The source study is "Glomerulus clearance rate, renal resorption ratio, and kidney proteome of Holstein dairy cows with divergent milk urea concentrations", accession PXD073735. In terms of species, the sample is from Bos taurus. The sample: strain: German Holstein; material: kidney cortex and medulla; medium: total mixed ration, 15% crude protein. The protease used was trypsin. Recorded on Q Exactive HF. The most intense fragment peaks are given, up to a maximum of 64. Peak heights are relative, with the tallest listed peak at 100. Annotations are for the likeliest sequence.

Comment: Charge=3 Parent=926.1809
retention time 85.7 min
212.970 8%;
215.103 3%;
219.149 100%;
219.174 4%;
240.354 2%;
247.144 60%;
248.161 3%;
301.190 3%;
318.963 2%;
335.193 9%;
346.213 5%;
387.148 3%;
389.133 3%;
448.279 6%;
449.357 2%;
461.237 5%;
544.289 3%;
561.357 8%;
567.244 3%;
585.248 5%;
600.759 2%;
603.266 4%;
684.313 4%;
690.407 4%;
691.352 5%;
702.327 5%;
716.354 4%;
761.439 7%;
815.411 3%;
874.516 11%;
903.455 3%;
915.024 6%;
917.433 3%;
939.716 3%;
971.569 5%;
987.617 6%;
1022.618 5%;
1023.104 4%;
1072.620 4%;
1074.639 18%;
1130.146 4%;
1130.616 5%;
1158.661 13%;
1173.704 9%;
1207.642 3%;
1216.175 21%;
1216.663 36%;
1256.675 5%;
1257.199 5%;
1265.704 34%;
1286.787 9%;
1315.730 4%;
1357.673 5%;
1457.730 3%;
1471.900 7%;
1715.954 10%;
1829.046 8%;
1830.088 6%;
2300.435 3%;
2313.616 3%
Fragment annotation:
m/z 215.103: internal VD
m/z 219.149: a_2
m/z 247.144: b_2
m/z 248.161: y_2
m/z 335.193: y_3
m/z 346.213: b_3
m/z 387.148: internal VDGD
m/z 448.279: y_4
m/z 461.237: b_4
m/z 561.357: y_5
m/z 690.407: y_6
m/z 761.439: y_7
m/z 874.516: y_8
m/z 915.024: y_17(2+)
m/z 971.569: y_18(2+)
m/z 987.617: y_9
m/z 1072.620: y_20(2+)
m/z 1074.639: y_10
m/z 1130.146: y_21(2+)
m/z 1158.661: y_22(2+)
m/z 1173.704: y_11
m/z 1207.642: y_23-NH3(2+)
m/z 1216.175: y_23(2+)
m/z 1256.675: b_24-NH3(2+)
m/z 1257.199: y_24-NH3(2+)
m/z 1265.704: y_24(2+)
m/z 1286.787: y_12
m/z 1315.730: b_25(2+)
m/z 1471.900: y_14
m/z 1715.954: y_16
m/z 1829.046: y_17
First choice: FVVDGDTTLIEDGKLVSIIAELLSTK, probability 99%
Elemental formula: C125H210N28O42
Mass error: +1.8 ppm
Explained intensity: 74%
Protein match: Unconventional myosin-Id (MYO1D, Q17R14)
Residues: 282-307
Protein's organism: Bos taurus
Order not fixed by the main ion series: F1-V2, E11-D12, G13-K14